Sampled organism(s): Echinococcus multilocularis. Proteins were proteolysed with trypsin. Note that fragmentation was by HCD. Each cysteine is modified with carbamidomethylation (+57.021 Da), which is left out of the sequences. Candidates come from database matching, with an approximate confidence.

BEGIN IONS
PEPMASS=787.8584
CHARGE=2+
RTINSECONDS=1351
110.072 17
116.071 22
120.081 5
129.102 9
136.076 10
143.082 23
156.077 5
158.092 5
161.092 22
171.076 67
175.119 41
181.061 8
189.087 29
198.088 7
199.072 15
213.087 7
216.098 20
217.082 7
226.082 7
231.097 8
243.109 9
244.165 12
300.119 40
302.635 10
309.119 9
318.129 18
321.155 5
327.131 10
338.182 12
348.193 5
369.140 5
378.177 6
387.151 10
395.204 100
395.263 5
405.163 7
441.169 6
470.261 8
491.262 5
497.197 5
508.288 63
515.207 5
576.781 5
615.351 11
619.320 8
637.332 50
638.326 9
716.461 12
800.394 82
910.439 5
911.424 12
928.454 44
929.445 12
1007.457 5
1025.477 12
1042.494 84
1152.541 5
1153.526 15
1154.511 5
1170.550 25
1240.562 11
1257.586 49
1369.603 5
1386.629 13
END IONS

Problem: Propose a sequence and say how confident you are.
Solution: STESQNQYEIGYR
Match confidence: near certain, 99%

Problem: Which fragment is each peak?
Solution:
m/z 175.119: y1
m/z 338.182: y2
m/z 395.204: y3
m/z 508.288: y4
m/z 637.332: y5
m/z 800.394: y6
m/z 928.454: y7
m/z 1042.494: y8
m/z 1170.550: y9
m/z 1257.586: y10
m/z 1386.629: y11
m/z 189.087: b2
m/z 318.129: b3
m/z 405.163: b4
m/z 158.092: y1-NH3
m/z 321.155: y2-NH3
m/z 378.177: y3-NH3
m/z 491.262: y4-NH3
m/z 619.320: y5-H2O
m/z 910.439: y7-H2O
m/z 911.424: y7-NH3
m/z 1025.477: y8-NH3
m/z 1152.541: y9-H2O
m/z 1153.526: y9-NH3
m/z 576.781: y9-H2O++
m/z 1240.562: y10-NH3
m/z 1369.603: y11-NH3
m/z 171.076: b2-H2O
m/z 300.119: b3-H2O
m/z 387.151: b4-H2O
m/z 515.207: b5-H2O
m/z 161.092: a2
m/z 198.088: internal SQ-H2O
m/z 199.072: internal ES-H2O
m/z 213.087: internal TE-H2O
m/z 216.098: internal SQ
m/z 217.082: internal ES
m/z 231.097: internal TE
m/z 243.109: internal QN
m/z 136.076: Y immonium

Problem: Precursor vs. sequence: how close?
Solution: Compared with the calculated m/z (787.8577), the error amounts to +0.9 ppm.